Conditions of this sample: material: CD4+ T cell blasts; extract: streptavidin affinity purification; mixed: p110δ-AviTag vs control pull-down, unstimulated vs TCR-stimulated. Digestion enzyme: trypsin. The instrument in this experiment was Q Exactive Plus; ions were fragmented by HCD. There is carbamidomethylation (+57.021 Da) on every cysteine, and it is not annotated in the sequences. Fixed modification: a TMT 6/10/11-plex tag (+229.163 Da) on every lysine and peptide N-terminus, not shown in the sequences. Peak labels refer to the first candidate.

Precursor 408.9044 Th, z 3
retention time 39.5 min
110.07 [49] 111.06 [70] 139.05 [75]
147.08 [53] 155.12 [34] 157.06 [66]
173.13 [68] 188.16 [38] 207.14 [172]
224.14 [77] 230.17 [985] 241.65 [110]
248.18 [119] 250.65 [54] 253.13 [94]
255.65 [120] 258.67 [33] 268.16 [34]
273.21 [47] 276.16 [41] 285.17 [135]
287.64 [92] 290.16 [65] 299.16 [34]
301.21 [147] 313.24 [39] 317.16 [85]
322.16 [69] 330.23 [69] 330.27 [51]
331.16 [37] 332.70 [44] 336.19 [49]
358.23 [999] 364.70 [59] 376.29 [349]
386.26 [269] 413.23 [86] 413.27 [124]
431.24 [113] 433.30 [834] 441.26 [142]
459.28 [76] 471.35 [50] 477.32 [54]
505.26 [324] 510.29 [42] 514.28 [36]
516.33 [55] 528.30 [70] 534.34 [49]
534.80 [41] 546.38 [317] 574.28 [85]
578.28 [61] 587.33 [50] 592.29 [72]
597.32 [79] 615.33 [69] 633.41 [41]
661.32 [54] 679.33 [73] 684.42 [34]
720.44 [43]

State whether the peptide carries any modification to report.
Yes, oxidation on M3.

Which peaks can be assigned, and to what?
{"433.30": "y2 +KG", "546.38": "y3 +L", "633.41": "y4 +S", "720.44": "y5 +S", "301.21": "b1 +A", "358.23": "b2 +G", "505.26": "b3 +M(ox)", "592.29": "b4 +S", "679.33": "b5 +S", "441.26": "b3-CH4SO", "528.30": "b4-CH4SO", "574.28": "b4-H2O", "615.33": "b5-CH4SO", "661.32": "b5-H2O", "273.21": "a1", "330.23": "a2", "230.17": "intact tag"}

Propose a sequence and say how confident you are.
AGM(ox)SSLKG 0.99

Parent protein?
T-complex protein 1 subunit zeta (Cct6a, P80317), residues 524 to 531.

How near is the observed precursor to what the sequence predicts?
Since the calculated m/z is 408.9056, the error works out to -2.9 ppm.